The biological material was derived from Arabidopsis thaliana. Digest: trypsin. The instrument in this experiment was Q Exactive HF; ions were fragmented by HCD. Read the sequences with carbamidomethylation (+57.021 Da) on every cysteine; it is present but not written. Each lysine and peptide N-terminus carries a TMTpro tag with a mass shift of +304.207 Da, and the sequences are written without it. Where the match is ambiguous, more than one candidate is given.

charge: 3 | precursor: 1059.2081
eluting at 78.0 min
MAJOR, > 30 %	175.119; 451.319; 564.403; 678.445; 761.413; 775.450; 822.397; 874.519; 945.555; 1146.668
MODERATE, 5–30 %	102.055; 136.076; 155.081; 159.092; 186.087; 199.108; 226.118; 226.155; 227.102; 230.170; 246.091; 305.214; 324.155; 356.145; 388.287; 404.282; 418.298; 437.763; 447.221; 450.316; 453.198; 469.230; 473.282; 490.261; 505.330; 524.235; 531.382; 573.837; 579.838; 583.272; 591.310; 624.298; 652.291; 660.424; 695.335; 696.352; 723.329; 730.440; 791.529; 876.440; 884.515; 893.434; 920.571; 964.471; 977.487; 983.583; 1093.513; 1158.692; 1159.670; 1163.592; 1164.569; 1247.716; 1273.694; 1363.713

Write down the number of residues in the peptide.
It contains 22 residues.

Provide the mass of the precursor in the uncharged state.
3174.602 Da, which is the difference m/z − 1.00728 multiplied by 3.

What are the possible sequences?
LLEDVANVDCSYNMTPEELNIK [99%]

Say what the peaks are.
  102.06 imm(E)
  136.08 imm(Y)
  186.09 AN internal
  199.11 TP internal
  227.10 PE internal
  246.09 NM internal
  305.21 intact tag
  356.15 PEE internal
  418.30 b1
  451.32 y1
  469.23 PEEL internal
  531.38 b2
  564.40 y2
  573.84 y7(2+)
  583.27 PEELN internal
  660.42 b3
  678.45 y3
  696.35 PEELNI internal
  775.45 b4
  791.53 y4
  874.52 b5
  920.57 y5
  945.56 b6
  1146.67 y7
  1247.72 y8
  1273.69 b9

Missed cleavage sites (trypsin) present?
None were missed.